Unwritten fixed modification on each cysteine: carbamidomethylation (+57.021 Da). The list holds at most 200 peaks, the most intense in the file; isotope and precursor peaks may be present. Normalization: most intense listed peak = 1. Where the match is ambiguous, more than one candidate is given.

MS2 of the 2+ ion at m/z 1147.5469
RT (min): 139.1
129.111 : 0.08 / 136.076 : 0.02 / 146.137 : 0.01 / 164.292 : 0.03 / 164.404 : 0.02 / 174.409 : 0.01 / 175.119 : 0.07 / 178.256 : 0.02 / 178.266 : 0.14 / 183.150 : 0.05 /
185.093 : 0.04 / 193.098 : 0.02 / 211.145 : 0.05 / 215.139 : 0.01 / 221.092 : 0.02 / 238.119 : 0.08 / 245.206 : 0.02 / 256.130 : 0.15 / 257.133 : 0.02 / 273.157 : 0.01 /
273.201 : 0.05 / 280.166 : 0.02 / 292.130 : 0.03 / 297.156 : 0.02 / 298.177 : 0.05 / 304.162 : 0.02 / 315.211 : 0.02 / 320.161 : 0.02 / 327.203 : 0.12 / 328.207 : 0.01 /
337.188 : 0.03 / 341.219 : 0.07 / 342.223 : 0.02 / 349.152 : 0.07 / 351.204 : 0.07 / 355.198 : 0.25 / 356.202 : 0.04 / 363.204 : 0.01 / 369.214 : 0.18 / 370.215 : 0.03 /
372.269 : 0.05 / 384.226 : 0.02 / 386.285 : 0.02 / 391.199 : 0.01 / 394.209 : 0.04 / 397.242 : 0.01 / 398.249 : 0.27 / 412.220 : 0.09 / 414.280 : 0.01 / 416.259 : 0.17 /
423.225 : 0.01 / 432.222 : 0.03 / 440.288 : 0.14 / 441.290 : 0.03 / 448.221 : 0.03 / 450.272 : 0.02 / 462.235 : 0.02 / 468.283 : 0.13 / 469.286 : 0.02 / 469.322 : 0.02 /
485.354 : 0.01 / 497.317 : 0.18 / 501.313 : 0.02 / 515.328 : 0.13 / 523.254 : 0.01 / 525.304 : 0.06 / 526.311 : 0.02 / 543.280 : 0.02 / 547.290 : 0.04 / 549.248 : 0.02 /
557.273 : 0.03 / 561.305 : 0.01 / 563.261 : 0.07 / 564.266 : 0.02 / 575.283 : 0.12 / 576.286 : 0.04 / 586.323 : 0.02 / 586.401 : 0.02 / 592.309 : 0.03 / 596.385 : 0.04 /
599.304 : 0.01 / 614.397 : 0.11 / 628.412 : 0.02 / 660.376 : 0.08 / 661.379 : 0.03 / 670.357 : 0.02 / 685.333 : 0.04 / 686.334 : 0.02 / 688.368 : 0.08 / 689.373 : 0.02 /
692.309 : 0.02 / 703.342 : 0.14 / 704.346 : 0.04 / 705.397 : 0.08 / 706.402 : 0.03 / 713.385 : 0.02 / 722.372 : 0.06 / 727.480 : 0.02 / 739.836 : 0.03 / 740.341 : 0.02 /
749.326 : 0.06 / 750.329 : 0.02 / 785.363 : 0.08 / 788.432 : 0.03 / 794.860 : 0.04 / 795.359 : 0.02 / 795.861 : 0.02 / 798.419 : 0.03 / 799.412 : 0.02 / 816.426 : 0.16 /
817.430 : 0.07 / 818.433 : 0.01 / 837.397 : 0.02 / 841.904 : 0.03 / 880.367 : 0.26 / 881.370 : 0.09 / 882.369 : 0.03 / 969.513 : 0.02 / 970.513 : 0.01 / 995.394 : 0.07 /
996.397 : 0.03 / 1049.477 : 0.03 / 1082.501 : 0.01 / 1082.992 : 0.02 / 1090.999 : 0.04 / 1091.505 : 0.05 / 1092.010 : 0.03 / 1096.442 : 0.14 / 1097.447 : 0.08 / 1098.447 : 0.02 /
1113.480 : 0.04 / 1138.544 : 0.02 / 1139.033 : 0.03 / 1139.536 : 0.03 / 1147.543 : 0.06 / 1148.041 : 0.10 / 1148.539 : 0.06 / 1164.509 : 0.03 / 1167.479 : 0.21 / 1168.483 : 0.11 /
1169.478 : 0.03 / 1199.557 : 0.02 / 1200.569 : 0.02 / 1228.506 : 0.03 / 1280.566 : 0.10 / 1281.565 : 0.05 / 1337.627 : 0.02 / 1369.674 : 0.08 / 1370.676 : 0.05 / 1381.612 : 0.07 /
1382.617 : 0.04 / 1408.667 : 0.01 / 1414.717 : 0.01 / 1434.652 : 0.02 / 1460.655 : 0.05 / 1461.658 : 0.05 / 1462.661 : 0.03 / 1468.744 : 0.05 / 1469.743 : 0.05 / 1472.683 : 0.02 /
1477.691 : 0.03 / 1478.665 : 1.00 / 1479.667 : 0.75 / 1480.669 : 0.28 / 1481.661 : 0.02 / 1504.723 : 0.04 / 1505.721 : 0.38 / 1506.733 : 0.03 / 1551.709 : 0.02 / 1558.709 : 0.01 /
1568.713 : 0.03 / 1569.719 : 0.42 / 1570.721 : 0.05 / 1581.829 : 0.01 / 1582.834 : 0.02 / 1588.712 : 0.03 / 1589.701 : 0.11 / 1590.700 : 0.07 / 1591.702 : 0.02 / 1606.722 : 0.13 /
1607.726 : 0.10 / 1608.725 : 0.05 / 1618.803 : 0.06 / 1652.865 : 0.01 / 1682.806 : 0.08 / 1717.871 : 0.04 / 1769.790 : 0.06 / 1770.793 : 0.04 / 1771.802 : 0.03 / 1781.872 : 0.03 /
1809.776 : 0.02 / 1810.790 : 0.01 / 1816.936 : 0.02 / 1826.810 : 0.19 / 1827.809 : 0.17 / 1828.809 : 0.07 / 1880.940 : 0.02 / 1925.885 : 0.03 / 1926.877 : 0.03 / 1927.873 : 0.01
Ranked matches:
1) IPSAVGYQPTLATDMGQ[Deamidated]MQER | 98%
Chemical formula: C97H156N26O34S2
Precursor mass error: +3.2 ppm
Bond coverage: 20 of 20
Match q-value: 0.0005
Taxon: Rhizobium etli
Precursor neutral mass: 2293.079 Da
Peak identities: 136.076 (Imm-Y) | 175.119 (y1) | 183.150 (a2) | 185.093 (int(PS)) | 193.098 (int(GY-CO)) | 211.145 (b2) | 215.139 (int(TL)) | 221.092 (int(GY)) | 238.119 (int(PSA-H2O)) | 256.130 (int(PSA)) | 257.133 (int(PSA)+i) | 280.166 (b3-H2O) | 292.130 (int(YQ)) | 298.177 (b3) | 304.162 (y2) | 320.161 (int(VGY)) | 341.219 (a4) | 342.223 (a4+i) | 349.152 (int(GYQ)) | 351.204 (b4-H2O) | 355.198 (int(PSAV)) | 356.202 (int(PSAV)+i) | 369.214 (b4) | 370.215 (b4+i) | 391.199 (int(AVGY)) | 412.220 (int(PSAVG)) | 432.222 (y3) | 440.288 (a5) | 441.290 (a5+i) | 448.221 (int(VGYQ)) | 450.272 (b5-H2O) | 468.283 (b5) | 469.286 (b5+i) | 525.304 (b6) | 526.311 (b6+i) | 563.261 (y4) | 564.266 (y4+i) | 575.283 (int(PSAVGY)) | 576.286 (int(PSAVGY)+i) | 599.304 (int(PTLATD)) | 660.376 (a7) | 661.379 (a7+i) | 670.357 (b7-H2O) | 688.368 (b7) | 689.373 (b7+i) | 692.309 (y5) | 739.836 (y13^2) | 740.341 (y13^2+i) | 749.326 (y6) | 750.329 (y6+i) | 788.432 (a8) | 794.860 (y14-H2O^2) | 795.359 (y14-H2O^2+i) | 795.861 (y14-H2O^2+2i) | 798.419 (b8-H2O) | 816.426 (b8) | 817.430 (b8+i) | 818.433 (b8+2i) | 880.367 (y7) | 881.370 (y7+i) | 882.369 (y7+2i) | 995.394 (y8) | 996.397 (y8+i) | 1090.999 (y20^2) | 1091.505 (y20^2+i) | 1092.010 (y20^2+2i) | 1096.442 (y9) | 1097.447 (y9+i) | 1098.447 (y9+2i) | 1138.544 (precursor-H2O^2) | 1147.543 (precursor^2) | 1148.041 (precursor^2+i) | 1148.539 (precursor^2+2i) | 1167.479 (y10) | 1168.483 (y10+i) | 1169.478 (y10+2i) | 1280.566 (y11) | 1281.565 (y11+i) | 1381.612 (y12) | 1382.617 (y12+i) | 1414.717 (b14) | 1460.655 (y13-H2O) | 1461.658 (y13-H2O+i) | 1462.661 (y13-H2O+2i) | 1478.665 (y13) | 1479.667 (y13+i) | 1480.669 (y13+2i) | 1481.661 (y13+3i) | 1588.712 (y14-H2O) | 1589.701 (y14-NH3) | 1590.700 (y14-NH3+i) | 1591.702 (y14-NH3+2i) | 1606.722 (y14) | 1607.726 (y14+i) | 1608.725 (y14+2i) | 1769.790 (y15) | 1770.793 (y15+i) | 1771.802 (y15+2i) | 1809.776 (y16-NH3) | 1810.790 (y16-NH3+i) | 1826.810 (y16) | 1827.809 (y16+i) | 1828.809 (y16+2i) | 1925.885 (y17) | 1926.877 (y17+i) | 1927.873 (y17+2i)

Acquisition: In terms of species, the sample is from Rhizobium etli CFN 42. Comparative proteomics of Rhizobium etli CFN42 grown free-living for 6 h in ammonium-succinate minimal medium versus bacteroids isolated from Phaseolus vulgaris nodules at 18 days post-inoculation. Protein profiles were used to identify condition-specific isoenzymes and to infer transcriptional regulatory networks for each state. The sample: strain: CFN42; material: free-living cells; setting: free-living culture; time: 6 h growth; medium: minimal medium with ammonium chloride and succinate. Protease for the digest: trypsin. Instrument: LTQ (fragmentation by HCD).